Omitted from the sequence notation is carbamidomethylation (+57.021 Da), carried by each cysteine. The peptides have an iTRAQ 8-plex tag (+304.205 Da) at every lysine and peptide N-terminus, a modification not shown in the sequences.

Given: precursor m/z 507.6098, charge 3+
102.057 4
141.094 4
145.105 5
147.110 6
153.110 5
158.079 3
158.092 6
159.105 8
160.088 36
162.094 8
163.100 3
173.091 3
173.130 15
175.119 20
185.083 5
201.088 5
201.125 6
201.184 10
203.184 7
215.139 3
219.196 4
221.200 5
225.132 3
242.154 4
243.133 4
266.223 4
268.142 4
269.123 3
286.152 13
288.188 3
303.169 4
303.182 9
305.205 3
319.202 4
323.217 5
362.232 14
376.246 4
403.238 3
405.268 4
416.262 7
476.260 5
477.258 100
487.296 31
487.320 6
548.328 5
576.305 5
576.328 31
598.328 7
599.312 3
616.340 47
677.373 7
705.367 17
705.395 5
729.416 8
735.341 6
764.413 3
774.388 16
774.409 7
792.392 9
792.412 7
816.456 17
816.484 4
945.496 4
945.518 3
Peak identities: {"y(1)-NH3": 158.092, "internal EA-CO": 173.091, "y(1)": 175.119, "internal EA": 201.088, "internal IE-CO": 215.139, "internal IE": 243.133, "y(2)-NH3": 286.152, "b(1)": 362.232, "y(3)": 416.262, "b(2)": 477.258, "y(4)": 487.296, "a(3)": 548.328, "b(3)": 576.328, "y(5)-H2O": 598.328, "y(5)-NH3": 599.312, "y(5)": 616.340, "a(4)": 677.373, "b(4)": 705.367, "y(6)": 729.416, "b(5)-H2O": 774.388, "b(5)": 792.412, "y(7)": 816.456, "y(8)": 945.496}
Putative peptide: GDVESIEAIQR
Assignment confidence: 99%
Competing matches: none
Monoisotopic mass: 1519.8149 Da | Error: -4.8 ppm | Matched intensity: 60% | From protein: Leucine-rich PPR motif-containing protein, mitochondrial (Lrpprc, Q6PB66) | Observed mass: 1519.808 Da

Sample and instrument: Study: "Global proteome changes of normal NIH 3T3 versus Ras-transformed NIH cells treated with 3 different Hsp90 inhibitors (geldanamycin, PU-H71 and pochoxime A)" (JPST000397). Material from Mus musculus was analysed. Conditions of this sample: material: cultured fibroblast cells; time: 24 h treatment; medium: DMEM with 10% fetal bovine serum; mixed in run: normal NIH-3T3 and Ras-transformed NIH-3T3 cells treated with vehicle (DMSO), geldanamycin, PU-H71 or pochoxime A. Protease: trypsin. Instrument for these spectra: TripleTOF 5600.